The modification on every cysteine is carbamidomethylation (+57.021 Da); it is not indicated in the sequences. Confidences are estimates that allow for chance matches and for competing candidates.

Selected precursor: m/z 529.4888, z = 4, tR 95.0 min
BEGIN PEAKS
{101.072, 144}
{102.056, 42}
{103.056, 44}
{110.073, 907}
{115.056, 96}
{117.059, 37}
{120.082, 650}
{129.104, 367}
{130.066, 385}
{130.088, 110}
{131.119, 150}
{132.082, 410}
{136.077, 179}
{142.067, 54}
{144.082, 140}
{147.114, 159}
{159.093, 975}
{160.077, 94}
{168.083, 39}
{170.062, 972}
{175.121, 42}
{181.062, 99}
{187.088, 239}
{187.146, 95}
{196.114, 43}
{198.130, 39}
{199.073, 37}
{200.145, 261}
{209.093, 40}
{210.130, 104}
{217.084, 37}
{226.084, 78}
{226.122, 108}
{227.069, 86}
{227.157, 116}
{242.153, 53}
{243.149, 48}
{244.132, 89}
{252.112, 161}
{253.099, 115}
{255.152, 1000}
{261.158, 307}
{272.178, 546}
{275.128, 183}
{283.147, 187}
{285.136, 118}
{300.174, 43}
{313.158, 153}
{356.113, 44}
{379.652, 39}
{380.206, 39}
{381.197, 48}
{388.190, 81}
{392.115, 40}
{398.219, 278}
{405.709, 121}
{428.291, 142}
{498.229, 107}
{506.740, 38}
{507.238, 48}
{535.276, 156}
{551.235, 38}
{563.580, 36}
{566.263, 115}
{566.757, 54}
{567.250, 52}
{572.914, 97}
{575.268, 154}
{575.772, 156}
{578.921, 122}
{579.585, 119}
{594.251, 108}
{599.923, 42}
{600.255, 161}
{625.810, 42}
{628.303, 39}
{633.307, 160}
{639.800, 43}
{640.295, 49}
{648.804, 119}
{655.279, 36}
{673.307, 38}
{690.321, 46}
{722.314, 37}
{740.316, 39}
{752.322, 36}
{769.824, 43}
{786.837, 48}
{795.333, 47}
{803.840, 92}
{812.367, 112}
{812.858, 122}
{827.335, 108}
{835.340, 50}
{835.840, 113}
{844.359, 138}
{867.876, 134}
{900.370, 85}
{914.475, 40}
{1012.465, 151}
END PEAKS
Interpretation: WLQDEM[Oxidation]FHSDFQHHNK
Match probability: 0.99
PTMs: oxidation on M6; Molecular formula: C94H127N27O28S; Intensity explained: 44%; Order taken from the database: W1-L2, S9-D10, F11-Q12
Peak assignments: 101.07 (immonium Q); 102.06 (immonium E); 110.07 (immonium H); 120.08 (immonium F); 129.10 (y1-H2O); 130.09 (y1-NH3); 147.11 (y1); 159.09 (immonium W); 243.15 (y2-H2O); 244.13 (y2-NH3); 261.16 (y2); 272.18 (a2); 300.17 (b2); 380.21 (y3-H2O); 392.12 (int DEM[Oxidation]); 398.22 (y3); 405.71 (y6²⁺); 498.23 (y8-NH3²⁺); 506.74 (y8²⁺); 507.24 (y8²⁺ 13C); 535.28 (y4); 566.26 (y9-H2O²⁺); 566.76 (y9-NH3²⁺); 575.27 (y9²⁺); 575.77 (y9²⁺ 13C); 639.80 (y10-H2O²⁺); 640.30 (y10-NH3²⁺); 648.80 (y10²⁺); 655.28 (b5-NH3); 690.32 (y11-CH4SO²⁺); 722.31 (y11²⁺); 786.84 (y12²⁺); 835.84 (y13-NH3²⁺); 844.36 (y13²⁺); 1012.47 (y8)

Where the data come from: The sample analysed here came from Homo sapiens. Sample conditions: material: cell line. The digesting enzyme was trypsin. MS/MS fragmentation: HCD.